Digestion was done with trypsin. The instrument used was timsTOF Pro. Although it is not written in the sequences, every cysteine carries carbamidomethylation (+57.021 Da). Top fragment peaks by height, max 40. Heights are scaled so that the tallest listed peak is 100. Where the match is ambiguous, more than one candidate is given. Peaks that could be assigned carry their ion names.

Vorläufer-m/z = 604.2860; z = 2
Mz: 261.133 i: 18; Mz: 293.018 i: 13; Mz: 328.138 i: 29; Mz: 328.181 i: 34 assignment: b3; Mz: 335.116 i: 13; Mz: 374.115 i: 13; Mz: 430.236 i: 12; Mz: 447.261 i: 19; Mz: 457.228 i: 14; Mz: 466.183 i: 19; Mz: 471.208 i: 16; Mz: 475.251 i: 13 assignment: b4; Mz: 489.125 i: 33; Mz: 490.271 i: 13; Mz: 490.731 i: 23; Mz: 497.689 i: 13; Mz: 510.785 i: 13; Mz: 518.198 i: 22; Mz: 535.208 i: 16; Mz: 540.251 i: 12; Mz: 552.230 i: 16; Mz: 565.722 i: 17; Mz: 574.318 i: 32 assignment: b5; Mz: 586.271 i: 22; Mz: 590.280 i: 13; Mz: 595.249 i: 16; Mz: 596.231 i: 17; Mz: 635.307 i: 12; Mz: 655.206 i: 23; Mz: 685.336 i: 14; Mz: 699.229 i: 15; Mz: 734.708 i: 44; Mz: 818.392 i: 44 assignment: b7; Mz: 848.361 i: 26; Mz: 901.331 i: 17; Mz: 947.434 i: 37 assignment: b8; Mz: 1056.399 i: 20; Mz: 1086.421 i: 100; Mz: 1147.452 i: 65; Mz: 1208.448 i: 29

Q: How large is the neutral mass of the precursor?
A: Taking the proton mass 1.00728 off the m/z and then multiplying by 2 gives 1206.557 Da.

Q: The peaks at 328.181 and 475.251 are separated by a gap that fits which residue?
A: The two peaks differ by 147.070; this matches phenylalanine (F), residue mass 147.068.

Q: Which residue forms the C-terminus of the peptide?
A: E = glutamate.

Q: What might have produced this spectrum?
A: VVEFVDEEIE, very high

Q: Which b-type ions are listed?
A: b3, b4, b5, b7 and b8.

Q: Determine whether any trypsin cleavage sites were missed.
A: There are none.